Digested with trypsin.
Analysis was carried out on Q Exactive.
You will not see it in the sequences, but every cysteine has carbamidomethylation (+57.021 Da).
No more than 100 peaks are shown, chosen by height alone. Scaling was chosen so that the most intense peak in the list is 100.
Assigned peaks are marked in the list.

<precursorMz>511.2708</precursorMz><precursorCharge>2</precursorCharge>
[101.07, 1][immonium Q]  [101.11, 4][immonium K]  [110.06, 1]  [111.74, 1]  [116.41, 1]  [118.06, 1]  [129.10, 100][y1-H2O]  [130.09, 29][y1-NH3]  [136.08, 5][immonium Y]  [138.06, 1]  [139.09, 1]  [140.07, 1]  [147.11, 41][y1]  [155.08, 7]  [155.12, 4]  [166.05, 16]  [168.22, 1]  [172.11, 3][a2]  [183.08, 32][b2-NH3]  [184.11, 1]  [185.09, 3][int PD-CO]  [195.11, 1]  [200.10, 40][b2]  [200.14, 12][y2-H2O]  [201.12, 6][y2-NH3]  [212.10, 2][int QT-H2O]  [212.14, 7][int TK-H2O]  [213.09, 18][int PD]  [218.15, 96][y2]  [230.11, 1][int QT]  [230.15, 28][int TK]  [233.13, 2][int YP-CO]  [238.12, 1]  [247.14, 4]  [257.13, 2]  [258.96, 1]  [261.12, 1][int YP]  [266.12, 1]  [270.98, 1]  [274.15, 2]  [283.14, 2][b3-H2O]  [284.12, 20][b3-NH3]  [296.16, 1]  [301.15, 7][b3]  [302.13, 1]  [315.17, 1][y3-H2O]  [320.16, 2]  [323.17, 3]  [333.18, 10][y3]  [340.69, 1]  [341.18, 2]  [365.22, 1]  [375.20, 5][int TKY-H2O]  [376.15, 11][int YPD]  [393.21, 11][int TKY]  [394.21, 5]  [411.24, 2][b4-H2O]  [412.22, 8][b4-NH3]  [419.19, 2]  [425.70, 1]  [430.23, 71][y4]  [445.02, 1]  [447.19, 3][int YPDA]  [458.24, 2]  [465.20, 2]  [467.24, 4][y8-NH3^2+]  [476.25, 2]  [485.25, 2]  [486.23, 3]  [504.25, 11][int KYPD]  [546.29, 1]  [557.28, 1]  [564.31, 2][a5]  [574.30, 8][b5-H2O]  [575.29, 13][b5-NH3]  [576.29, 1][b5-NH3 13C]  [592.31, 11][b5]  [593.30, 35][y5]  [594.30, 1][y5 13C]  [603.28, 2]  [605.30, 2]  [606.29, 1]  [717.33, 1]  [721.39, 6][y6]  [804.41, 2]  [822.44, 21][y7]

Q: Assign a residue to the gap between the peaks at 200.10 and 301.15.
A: gap=101.05; residue=threonine (T); residue mass=101.05

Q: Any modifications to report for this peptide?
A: No modification to report.

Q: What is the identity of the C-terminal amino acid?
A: Residue: lysine (K).

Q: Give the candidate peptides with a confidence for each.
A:
  AQTKYPDAK 0.99

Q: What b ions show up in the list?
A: b2, b3 and b5.